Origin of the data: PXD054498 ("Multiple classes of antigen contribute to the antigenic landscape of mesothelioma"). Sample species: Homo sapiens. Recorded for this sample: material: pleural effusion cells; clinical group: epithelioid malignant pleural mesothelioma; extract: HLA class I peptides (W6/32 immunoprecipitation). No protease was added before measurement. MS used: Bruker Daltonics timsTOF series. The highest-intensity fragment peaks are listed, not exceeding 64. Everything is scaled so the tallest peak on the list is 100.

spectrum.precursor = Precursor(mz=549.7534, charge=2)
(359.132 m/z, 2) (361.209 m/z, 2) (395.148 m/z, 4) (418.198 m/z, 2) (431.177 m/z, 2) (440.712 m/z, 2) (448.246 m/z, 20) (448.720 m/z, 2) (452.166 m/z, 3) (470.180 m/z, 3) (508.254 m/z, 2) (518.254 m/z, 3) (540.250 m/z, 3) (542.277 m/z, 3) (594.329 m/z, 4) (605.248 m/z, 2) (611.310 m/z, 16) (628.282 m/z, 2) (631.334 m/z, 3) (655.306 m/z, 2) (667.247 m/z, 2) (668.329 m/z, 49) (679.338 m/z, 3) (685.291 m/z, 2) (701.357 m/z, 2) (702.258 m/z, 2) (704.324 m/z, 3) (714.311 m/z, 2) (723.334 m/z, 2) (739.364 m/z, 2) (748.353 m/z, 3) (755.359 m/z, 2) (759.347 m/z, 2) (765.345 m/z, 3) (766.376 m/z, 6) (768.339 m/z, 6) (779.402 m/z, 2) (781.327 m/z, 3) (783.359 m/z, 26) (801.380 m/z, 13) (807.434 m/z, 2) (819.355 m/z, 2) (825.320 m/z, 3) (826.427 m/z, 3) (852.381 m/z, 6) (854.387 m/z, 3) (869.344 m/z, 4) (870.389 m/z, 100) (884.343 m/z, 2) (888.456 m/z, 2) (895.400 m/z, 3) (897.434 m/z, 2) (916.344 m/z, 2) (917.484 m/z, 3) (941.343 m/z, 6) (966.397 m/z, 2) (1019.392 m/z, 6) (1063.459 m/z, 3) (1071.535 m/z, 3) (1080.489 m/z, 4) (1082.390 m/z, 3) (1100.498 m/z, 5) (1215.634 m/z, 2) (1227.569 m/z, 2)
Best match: EVSDGYSVSR
Estimated confidence: high
Modifications: none | Calculated mass: 1097.4989 Da | Error: -6.1 ppm | Bonds covered: 6 of 9 | Observed mass: 1097.492 Da | Residues whose order the peaks leave open: E1-V2, V8-R10
Assigned peaks:
870.39,y8
668.33,y6
783.36,y7
448.25,y4
611.31,y5
852.38,y8-H2O
470.18,b5-H2O
765.35,y7-H2O
431.18,b4
819.36,b8-H2O
361.21,y3